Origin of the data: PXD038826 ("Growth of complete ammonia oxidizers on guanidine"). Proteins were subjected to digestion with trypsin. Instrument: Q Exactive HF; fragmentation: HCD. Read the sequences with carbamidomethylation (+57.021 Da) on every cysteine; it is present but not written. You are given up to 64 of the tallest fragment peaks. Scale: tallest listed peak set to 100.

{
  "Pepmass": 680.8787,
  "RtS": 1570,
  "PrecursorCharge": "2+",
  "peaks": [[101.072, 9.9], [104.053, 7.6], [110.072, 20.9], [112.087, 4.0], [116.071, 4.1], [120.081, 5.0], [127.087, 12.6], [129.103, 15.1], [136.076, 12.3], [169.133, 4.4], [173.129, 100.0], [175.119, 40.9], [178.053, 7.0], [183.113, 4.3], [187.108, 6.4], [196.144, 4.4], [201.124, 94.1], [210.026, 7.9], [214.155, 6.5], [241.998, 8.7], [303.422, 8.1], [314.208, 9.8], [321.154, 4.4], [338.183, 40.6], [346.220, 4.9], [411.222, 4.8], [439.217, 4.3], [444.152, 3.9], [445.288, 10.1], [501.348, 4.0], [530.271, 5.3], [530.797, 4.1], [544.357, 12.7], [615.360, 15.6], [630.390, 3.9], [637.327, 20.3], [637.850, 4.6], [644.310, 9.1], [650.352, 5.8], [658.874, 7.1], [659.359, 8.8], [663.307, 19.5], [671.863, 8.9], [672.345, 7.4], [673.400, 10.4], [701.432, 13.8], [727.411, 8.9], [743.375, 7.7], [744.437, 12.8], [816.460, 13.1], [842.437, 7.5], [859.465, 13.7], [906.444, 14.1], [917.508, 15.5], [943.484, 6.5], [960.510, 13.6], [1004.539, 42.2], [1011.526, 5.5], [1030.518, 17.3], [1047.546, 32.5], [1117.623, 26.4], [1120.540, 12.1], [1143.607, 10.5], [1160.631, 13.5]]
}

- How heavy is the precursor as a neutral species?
  1359.743 Da, calculated as (m/z − 1.00728) × 2.

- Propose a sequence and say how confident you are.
  TVISTDAEVVK(carb)R
ID confidence: good

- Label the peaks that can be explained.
  112.087 [R-NH3 immonium], 173.129 [a2], 175.119 [y1], 183.113 [b2-H2O], 201.124 [b2], 314.208 [b3], 346.220 [y2], 445.288 [y3], 544.357 [y4], 673.400 [y5], 727.411 [y6-NH3], 744.437 [y6], 842.437 [y7-NH3], 859.465 [y7], 943.484 [y8-NH3], 960.510 [y8], 1030.518 [y9-NH3], 1047.546 [y9], 1143.607 [y10-NH3], 1160.631 [y10]

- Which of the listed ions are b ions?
  b2 and b3.

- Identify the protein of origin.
  Shikimate kinase (aroK, A0A0S4KT11), residues 27 to 38.

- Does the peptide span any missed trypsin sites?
  None were missed.

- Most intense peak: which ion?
  m/z 173.129 is labelled a2, which refers to the first 2 residues (TV), charge 1+, minus CO.